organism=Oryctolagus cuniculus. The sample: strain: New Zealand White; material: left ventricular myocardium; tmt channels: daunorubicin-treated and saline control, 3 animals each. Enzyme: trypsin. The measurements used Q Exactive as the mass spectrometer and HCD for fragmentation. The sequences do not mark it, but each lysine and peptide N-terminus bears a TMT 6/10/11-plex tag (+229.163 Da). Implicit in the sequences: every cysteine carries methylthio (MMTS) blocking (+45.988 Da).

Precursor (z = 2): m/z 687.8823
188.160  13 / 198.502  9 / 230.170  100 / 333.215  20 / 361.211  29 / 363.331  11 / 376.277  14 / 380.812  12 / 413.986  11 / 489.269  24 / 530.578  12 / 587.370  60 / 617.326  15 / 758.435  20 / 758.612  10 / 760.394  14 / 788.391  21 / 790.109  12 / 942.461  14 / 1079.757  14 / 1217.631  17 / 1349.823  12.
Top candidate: MQQGNPGGK
Conf.: high
Modifications: only the fixed ones
Elemental formula: C52[13C]8H101N15[15N]2O17S
Calculated mass: 1373.7491 Da
Intensity explained: 71%
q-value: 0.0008
Protein match: LIM domain containing preferred translocation partner in lipoma (LPP, G1T1X2)
Location: 101-109
Taxon: Oryctolagus cuniculus
Measured neutral mass: 1373.750 Da
Order taken from the database: G4-N5, P6-G7
Ion assignments: y1 (376.277); y4 (587.370); y6 (758.435); b1 (361.211); b2 (489.269); b3 (617.326); b5 (788.391); b7 (942.461); a1 (333.215); a5 (760.394); whole tag (230.170)